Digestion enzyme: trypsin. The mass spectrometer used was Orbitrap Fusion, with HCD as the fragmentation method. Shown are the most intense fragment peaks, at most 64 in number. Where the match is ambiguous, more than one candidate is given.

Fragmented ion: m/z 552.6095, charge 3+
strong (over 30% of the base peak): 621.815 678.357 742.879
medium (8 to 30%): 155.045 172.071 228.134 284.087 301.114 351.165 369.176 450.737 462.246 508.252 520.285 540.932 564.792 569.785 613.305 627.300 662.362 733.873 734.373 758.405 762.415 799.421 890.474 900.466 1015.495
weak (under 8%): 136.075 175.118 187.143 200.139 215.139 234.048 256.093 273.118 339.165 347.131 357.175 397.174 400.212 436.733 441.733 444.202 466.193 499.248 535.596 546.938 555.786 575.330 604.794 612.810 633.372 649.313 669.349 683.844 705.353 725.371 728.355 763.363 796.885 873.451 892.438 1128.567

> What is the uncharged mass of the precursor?
1654.807 Da, from (m/z − 1.00728) × 3.

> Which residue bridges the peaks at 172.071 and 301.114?
Observed 129.043, residue mass 129.043, matched to glutamate (E).

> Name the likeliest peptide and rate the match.
  GNELNIDTHSITWR (0.99)

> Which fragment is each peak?
y10++	621.82
y11++	678.36
y12++	742.88
y8++	508.25
y9++	564.79
y5	662.36
y8	1015.50
b2	172.07
y7++	450.74
y10-NH3++	613.31
b3	301.11
b3-NH3	284.09
y12-H2O++ isotope	734.37
y12-H2O++	733.87
y6	799.42
b2-NH3	155.05
y7	900.47
internal LN	228.13
y3	462.25
internal LN-CO	200.14
y6++	400.21
internal IT-CO	187.14
y11-H2O++	669.35
y10-H2O++	612.81
y4	575.33
internal IT	215.14
y7-H2O++	441.73
y8-H2O++	499.25
internal NEL-H2O	339.17
precursor-NH3+++	546.94
b4-NH3	397.17
internal NEL	357.18
y9-H2O++	555.79
y1	175.12
a3	273.12